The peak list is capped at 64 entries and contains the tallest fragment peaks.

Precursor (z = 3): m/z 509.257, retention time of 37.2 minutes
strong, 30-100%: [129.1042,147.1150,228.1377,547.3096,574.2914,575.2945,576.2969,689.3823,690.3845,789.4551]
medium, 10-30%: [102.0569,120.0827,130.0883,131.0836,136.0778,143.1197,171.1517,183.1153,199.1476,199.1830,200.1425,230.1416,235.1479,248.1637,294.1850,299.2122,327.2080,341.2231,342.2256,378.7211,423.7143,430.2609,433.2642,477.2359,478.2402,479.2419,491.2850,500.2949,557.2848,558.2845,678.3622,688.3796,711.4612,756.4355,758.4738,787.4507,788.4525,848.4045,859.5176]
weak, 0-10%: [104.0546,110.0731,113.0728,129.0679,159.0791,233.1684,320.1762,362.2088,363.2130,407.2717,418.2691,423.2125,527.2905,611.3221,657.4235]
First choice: RYLNEGDMEAVTK
Certainty: high
Other candidates: nothing close
Modified residues: none
Molecular formula: C64H104N18O23S
Theoretical neutral mass: 1524.7242 Da
Backbone bonds with an ion: 7 of 12
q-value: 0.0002
Identified fragments: E immonium 102.0569 | M immonium 104.0546 | y1-H2O 129.1042 | y1-NH3 130.0883 | Y immonium 136.0778 | y1 147.1150 | y2 248.1637 | b2 320.1762 | y4 418.2691 | b3 433.2642 | b4 547.3096 | y6 678.3622 | b7 848.4045

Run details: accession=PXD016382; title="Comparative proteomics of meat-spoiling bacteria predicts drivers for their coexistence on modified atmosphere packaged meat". The sample: material: bacterial cells; medium: meat simulation medium; time: exponential growth phase. Protein cleavage by trypsin. Fragmentation by HCD; spectra measured on Q Exactive HF-X.